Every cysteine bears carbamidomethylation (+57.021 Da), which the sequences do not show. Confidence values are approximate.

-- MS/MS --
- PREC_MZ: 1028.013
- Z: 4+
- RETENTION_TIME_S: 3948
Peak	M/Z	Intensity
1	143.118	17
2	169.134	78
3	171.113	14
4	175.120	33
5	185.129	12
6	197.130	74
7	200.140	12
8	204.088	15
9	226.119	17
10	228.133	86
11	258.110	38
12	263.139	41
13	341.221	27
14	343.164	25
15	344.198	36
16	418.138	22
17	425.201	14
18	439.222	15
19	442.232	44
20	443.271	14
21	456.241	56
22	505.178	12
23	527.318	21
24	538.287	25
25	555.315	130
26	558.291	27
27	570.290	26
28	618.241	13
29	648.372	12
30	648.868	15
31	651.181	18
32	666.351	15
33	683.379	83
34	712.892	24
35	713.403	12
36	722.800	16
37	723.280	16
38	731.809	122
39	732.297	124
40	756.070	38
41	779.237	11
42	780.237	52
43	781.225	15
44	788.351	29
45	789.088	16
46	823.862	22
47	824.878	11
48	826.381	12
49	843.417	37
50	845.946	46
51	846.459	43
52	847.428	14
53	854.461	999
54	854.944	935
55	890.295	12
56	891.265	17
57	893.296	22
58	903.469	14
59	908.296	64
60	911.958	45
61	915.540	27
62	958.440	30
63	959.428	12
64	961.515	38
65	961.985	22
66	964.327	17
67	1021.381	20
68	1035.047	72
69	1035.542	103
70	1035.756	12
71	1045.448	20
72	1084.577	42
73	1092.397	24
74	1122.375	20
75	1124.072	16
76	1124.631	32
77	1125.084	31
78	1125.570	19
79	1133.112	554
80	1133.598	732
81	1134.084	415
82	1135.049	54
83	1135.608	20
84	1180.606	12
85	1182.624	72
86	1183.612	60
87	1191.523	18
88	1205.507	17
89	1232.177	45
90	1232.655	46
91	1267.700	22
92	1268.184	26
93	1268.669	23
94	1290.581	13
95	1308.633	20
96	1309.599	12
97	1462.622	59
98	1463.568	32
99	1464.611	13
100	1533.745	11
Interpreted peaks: y1+ +R (175.12) | y8+ (915.54) | y11++ +SHR (648.37) | y12++ +E (712.89) | y15++ +PGE (854.46) | y16++ +D (911.96) | y17++ +V (961.52) | y18++ +F (1035.05) | y19++ +V (1084.58) | y20++ +P (1133.11) | y21++ +V (1182.62) | y22++ +V (1232.18) | y23++ +A (1267.70) | b2+ +LN (228.13) | b3+ +L (341.22) | b4+ +D (456.24) | b5+ +V (555.32) | b6+ +Q (683.38) | b7+ +C (843.42) | b8+ +D (958.44) | b9+ +S (1045.45) | b10+ +C (1205.51) | b12+ +QE (1462.62) | y15-NH3++ (845.95) | y16-NH3++ (903.47) | y20-H2O++ (1124.07) | b4-NH3+ (439.22) | b5-NH3+ (538.29) | b6-NH3+ (666.35) | b7-NH3+ (826.38) | a2+ (200.14) | int(NLD) (343.16) | int(PVF) (344.20) | int(NLDV) (442.23) | int(VPVF) (443.27) | int(SCQE) (505.18) | y11++ isotope (648.87) | y18++ isotope (1035.54)
Proposed peptides: {"LNLDVQCDSCQELAVVPVFVDPGEESHRPFVVVQAR": "99%"}
Molecular formula: C179H282N50O57S2 | Calculated mass: 4108.0146 Da | Protein: Inhibin beta B chain (INHBB, P09529) | Residues: 246-281 | Measured neutral mass: 4108.023 Da

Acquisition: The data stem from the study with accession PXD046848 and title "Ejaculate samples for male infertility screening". Organism of origin: Homo sapiens. Sample conditions: material: seminal plasma; clinical group: healthy normozoospermic fertile. The protease used was trypsin. The mass spectrometer was Q Exactive HF.